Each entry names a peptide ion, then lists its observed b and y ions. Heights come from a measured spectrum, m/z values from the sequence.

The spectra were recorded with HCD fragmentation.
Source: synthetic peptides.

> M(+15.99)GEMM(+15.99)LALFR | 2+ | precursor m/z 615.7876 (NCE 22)
-----
175.119:0.38 [y1]
205.064:0.64 [b2]
322.187:0.81 [y2]
334.107:0.86 [b3]
383.718:0.02 [y6^2]
435.271:0.80 [y3]
449.238:0.13 [y7^2]
465.147:0.21 [b4]
506.309:0.78 [y4]
513.759:0.05 [y8^2]
542.270:0.04 [y9^2]
612.183:0.25 [b5]
619.393:0.65 [y5]
725.267:0.22 [b6]
766.428:0.57 [y6]
796.304:0.33 [b7]
897.469:1.00 [y7]
909.388:0.25 [b8]
1026.511:0.22 [y8]
1056.456:0.14 [b9]
1083.533:0.19 [y9]
-----

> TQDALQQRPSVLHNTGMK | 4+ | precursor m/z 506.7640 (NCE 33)
-----
147.113:0.39 [y1]
230.114:0.55 [b2]
278.153:0.04 [y2]
335.175:0.09 [y3]
344.166:0.30 [y6^2]
345.140:0.10 [b3]
400.708:0.13 [y7^2]
436.222:0.18 [y4]
456.579:0.07 [y12^3]
493.758:0.04 [y9^2]
499.265:0.21 [y13^3]
529.262:0.03 [b5]
530.278:0.03 [b14^3]
536.959:0.52 [y14^3]
542.284:0.10 [y10^2]
550.265:0.39 [y5]
560.638:0.23 [y15^3]
598.981:0.37 [y16^3]
620.335:0.17 [y11^2]
684.364:0.53 [y12^2]
687.324:0.45 [y6]
748.394:1.00 [y13^2]
800.408:0.14 [y7]
804.936:0.53 [y14^2]
840.454:0.10 [y15^2]
845.437:0.07 [b15^2]
897.968:0.04 [y16^2]
1083.562:0.09 [y10]
-----

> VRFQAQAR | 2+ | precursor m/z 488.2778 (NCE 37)
-----
175.119:1.00 [y1]
246.156:0.13 [y2]
256.177:0.17 [b2]
445.252:0.27 [y4]
531.304:0.18 [b4]
573.310:0.26 [y5]
602.341:0.19 [b5]
720.379:0.93 [y6]
730.399:0.31 [b6]
801.437:0.12 [b7]
-----

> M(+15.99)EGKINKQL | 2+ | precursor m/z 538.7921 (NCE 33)
-----
132.102:0.12 [y1]
260.160:0.42 [y2]
277.085:0.63 [b2]
334.107:0.28 [b3]
388.255:0.28 [y3]
400.753:0.12 [y7^2]
409.215:0.26 [b7^2]
462.202:0.26 [b4]
473.245:1.00 [b8^2]
502.298:0.26 [y4]
575.286:0.34 [b5]
615.382:0.20 [y5]
689.329:0.31 [b6]
743.477:0.10 [y6]
800.499:0.67 [y7]
817.424:0.74 [b7]
929.541:0.15 [y8]
-----

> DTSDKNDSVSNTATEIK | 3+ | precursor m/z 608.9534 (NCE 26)
-----
147.113:0.13 [y1]
217.082:0.32 [b2]
260.197:0.18 [y2]
331.690:0.03 [y6^2]
388.656:0.04 [b7^2]
388.711:0.03 [y7^2]
389.239:0.05 [y3]
419.141:0.01 [b4]
432.173:0.21 [b8^2]
432.227:0.08 [y8^2]
481.707:0.04 [b9^2]
481.761:0.03 [y9^2]
490.287:0.27 [y4]
525.223:0.13 [b10^2]
547.236:0.01 [b5]
561.324:0.51 [y5]
582.244:0.02 [b11^2]
632.768:0.21 [b12^2]
661.279:0.04 [b6]
662.372:0.42 [y6]
703.860:0.03 [y13^2]
761.373:0.07 [y14^2]
776.306:0.10 [b7]
776.415:0.45 [y7]
804.889:0.44 [y15^2]
863.447:1.00 [y8]
1163.481:0.03 [b11]
1278.617:0.01 [y12]
-----

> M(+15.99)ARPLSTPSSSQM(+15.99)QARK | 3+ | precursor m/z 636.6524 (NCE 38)
-----
147.113:0.13 [y1]
293.163:0.03 [b5^2]
303.214:0.09 [y2]
336.679:0.04 [b6^2]
374.251:0.13 [y3]
375.181:0.16 [b3]
432.721:0.06 [y7^2]
476.237:0.08 [y8^2]
502.310:0.20 [y4]
568.280:0.19 [y10^2]
649.345:0.17 [y5]
672.350:0.39 [b6]
773.397:1.00 [b7]
777.404:0.08 [y6]
864.436:0.15 [y7]
870.450:0.06 [b8]
951.468:0.15 [y8]
957.482:0.18 [b9]
1038.500:0.15 [y9]
1135.552:0.12 [y10]
-----

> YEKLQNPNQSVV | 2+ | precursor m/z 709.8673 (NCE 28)
-----
118.086:0.07 [y1]
217.155:0.31 [y2]
293.113:0.43 [b2]
304.187:0.06 [y3]
421.208:0.11 [b3]
534.292:0.23 [b4]
558.278:0.33 [b9^2]
601.794:0.48 [b10^2]
628.336:0.10 [y11^2]
643.341:0.80 [y6]
651.328:0.15 [b11^2]
662.351:0.67 [b5]
757.384:0.36 [y7]
776.394:1.00 [b6]
987.489:0.25 [b8]
1115.548:0.28 [b9]
1126.621:0.22 [y10]
1202.580:0.35 [b10]
-----

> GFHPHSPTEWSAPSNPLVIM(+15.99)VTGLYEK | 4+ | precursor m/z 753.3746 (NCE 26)
-----
147.113:0.13 [y1]
439.209:0.13 [b4]
439.219:0.13 [y3]
535.284:0.21 [y9^2]
552.303:0.09 [y4]
609.324:0.22 [y5]
667.799:0.37 [b12^2]
689.886:0.11 [y12^2]
710.372:0.40 [y6]
716.326:0.10 [b13^2]
760.353:0.10 [b7]
809.440:0.32 [y7]
816.863:1.00 [b15^2]
865.390:0.09 [b16^2]
874.469:0.12 [y16^2]
921.932:0.33 [b17^2]
956.476:0.38 [y8]
971.466:0.33 [b18^2]
990.443:0.13 [b9]
1069.560:0.49 [y9]
1168.628:0.29 [y10]
1176.522:0.08 [b10]
1334.591:0.25 [b12]
-----

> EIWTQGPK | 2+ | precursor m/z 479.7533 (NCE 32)
-----
147.113:0.19 [y1]
243.134:0.08 [b2]
244.166:0.19 [y2]
301.187:0.53 [y3]
358.690:0.08 [y6^2]
429.246:0.24 [y4]
530.293:0.87 [y5]
716.373:1.00 [y6]
829.457:0.03 [y7]
-----

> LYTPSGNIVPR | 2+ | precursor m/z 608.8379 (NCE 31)
-----
175.119:0.02 [y1]
272.172:0.19 [y2]
277.155:0.50 [b2]
299.687:0.01 [y5^2]
371.240:0.11 [y3]
371.714:0.01 [y7^2]
378.202:0.15 [b3]
420.240:0.59 [y8^2]
470.764:0.31 [y9^2]
475.255:0.01 [b4]
484.324:0.06 [y4]
562.287:0.01 [b5]
598.367:0.03 [y5]
655.389:0.14 [y6]
733.352:0.01 [b7]
742.421:0.24 [y7]
839.473:1.00 [y8]
846.436:0.01 [b8]
940.521:0.30 [y9]
1103.584:0.03 [y10]
-----